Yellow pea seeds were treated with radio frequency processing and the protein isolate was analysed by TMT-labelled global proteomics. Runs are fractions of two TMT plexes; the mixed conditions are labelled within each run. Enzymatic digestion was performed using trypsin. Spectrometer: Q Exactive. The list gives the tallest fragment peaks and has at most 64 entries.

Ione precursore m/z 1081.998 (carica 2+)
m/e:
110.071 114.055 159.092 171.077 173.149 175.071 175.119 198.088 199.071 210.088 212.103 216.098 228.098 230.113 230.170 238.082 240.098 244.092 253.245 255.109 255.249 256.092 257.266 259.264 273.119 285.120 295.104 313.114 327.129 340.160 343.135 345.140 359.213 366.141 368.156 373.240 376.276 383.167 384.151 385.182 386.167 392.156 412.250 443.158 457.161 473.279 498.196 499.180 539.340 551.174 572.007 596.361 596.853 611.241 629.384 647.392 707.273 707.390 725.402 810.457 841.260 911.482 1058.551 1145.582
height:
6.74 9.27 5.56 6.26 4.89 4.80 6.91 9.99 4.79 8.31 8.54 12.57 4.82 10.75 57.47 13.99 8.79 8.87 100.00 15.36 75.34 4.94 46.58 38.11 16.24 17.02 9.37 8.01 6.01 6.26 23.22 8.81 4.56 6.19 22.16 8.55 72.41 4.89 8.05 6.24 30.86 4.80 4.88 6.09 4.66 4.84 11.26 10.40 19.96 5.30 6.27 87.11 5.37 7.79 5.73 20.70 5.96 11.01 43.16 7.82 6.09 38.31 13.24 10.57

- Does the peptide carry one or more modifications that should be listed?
  Yes, report acetylation on the N-terminus and a TMT 6/10/11-plex tag on K17.

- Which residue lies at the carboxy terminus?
  K, that is, lysine.

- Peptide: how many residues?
  Its length is 17 residues.

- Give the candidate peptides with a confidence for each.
  (ac)-AGNTQDSSSQSFWEGYK(tmt), probability 99%

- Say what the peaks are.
  114.055 = b1 | 159.092 = imm. W | 171.077 = b2 | 230.170 = whole tag | 255.109 = GNT-18 internal | 273.119 = GNT internal | 285.120 = b3 | 327.129 = TQD-18 internal | 345.140 = TQD internal | 368.156 = b4-18 | 376.276 = y1 | 386.167 = b4 | 539.340 = y2 | 596.361 = y3 | 611.241 = b6-18 | 707.390 = y4-18 | 725.402 = y4 | 911.482 = y5 | 1058.551 = y6 | 1145.582 = y7

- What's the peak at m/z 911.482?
  Ion: y5. m/z: 911.482. Corresponds to the last 5 residues (WEGYK), charge 1+.

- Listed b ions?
  b1, b2, b3 and b4.

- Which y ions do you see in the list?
  y1, y2, y3, y4, y5, y6 and y7.